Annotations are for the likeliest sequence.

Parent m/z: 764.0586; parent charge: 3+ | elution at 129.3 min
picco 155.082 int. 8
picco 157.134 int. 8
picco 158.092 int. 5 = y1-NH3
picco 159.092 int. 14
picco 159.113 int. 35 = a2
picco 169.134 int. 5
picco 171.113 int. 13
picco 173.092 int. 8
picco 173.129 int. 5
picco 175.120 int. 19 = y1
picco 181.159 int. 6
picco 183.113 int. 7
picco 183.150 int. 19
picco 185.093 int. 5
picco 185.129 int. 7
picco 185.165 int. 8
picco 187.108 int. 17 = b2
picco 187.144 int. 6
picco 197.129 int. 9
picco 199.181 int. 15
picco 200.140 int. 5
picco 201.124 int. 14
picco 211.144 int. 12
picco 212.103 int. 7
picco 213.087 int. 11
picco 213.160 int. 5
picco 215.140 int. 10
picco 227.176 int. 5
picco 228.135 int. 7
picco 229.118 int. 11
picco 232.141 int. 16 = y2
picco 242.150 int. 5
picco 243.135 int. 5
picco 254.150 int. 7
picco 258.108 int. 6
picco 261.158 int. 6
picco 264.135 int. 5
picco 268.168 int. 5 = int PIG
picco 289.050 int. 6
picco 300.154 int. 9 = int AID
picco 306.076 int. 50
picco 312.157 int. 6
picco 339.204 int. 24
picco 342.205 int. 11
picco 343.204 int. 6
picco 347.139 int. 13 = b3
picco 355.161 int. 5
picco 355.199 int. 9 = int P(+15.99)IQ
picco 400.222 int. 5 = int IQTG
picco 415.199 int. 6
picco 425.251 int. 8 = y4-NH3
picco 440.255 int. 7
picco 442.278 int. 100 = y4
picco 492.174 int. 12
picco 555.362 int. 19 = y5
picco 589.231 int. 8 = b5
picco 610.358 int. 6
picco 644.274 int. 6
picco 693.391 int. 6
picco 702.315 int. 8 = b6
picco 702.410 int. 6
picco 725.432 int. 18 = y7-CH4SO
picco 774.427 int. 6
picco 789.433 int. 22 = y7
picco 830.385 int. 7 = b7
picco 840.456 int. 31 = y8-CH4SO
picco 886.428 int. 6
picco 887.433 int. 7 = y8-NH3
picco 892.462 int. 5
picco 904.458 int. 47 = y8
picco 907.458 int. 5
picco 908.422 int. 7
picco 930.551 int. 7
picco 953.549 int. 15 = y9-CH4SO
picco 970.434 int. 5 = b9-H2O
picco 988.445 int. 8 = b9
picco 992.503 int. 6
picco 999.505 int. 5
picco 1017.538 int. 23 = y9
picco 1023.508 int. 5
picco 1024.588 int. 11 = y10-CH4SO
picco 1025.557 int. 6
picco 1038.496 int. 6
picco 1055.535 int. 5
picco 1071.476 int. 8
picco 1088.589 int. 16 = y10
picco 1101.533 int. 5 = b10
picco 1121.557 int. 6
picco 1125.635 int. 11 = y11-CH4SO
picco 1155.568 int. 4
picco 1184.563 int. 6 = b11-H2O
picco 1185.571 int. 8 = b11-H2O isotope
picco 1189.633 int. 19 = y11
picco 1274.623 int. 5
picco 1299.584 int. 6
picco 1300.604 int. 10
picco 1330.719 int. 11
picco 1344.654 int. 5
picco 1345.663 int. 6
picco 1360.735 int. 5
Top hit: SVC(+57.02)EP(+15.99)IQTGITAIDSM(+15.99)IPIGR
Match probability: 0.65
Lower-ranked matches: -
Observed mass: 2289.154 Da

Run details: The protein sample was treated with trypsin for digestion. Acquired on Q Exactive.